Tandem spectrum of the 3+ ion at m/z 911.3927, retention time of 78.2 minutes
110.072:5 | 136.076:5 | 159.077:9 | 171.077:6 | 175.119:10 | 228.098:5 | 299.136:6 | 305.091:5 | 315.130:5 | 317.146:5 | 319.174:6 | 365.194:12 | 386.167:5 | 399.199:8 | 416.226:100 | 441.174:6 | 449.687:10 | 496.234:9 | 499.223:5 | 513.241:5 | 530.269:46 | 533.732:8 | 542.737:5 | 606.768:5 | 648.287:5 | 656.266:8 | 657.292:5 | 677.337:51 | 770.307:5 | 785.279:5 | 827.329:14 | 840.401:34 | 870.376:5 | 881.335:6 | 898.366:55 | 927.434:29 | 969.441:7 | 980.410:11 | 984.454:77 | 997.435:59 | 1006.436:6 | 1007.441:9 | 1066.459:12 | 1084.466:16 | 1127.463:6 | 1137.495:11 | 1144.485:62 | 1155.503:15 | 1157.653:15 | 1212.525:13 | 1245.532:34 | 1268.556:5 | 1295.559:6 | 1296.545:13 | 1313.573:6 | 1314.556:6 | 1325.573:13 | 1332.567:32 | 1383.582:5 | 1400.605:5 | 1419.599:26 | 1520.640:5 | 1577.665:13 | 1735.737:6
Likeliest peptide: INHMC[+57.0215]GNAVSAGTSSTC[+57.0215]GSYFNPGSR [near certain]
Precursor error: +0.9 ppm
Share of listed intensity explained: 91%
Cleavages seen: 21 of 25
Residues the ladder does not order: I1-H3, G6-N7, G24-S25
Fragment matches: {"y4": 416.226, "y9": 984.454, "y10": 1144.485, "b9": 997.435, "b8": 898.366, "y6": 677.337, "y5": 530.269, "y7": 840.401, "y11": 1245.532, "y12": 1332.567, "y8": 927.434, "y13": 1419.599, "b10": 1084.466, "b11": 1155.503, "b7": 827.329, "b13-17": 1296.545, "y15": 1577.665, "b12": 1212.525, "b10-18": 1066.459, "b3": 365.194, "b9-17": 980.410, "b11-18": 1137.495, "b8^2+": 449.687, "y1": 175.119, "int. SA": 159.077, "b4": 496.234, "y4-17": 399.199, "b5": 656.266, "b10-18^2+": 533.732, "a9": 969.441, "b8-17^2+": 441.174, "b8-17": 881.335, "y17": 1735.737, "b13": 1313.573, "y3": 319.174, "b13-18": 1295.559, "y12-18": 1314.556, "y10-17": 1127.463, "immonium H": 110.072, "b14-17": 1383.582, "int. SAGT": 317.146, "immonium Y": 136.076, "y14": 1520.640, "b13^2+": 657.292, "b12^2+": 606.768, "int. C[+57.0215]GS": 305.091, "b9^2+": 499.223, "b10^2+": 542.737, "y5-17": 513.241, "a8": 870.376, "b14": 1400.605, "b13-18^2+": 648.287}

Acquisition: The sample was obtained from Homo sapiens. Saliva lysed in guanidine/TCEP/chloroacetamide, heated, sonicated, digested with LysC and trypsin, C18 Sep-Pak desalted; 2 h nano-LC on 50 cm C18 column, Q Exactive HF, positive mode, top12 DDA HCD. The sample: material: stimulated saliva; extract: LysC and trypsin digest; method: nano-LC C18 reversed phase, Q Exactive HF, top12 DDA HCD. Ions fragmented via HCD.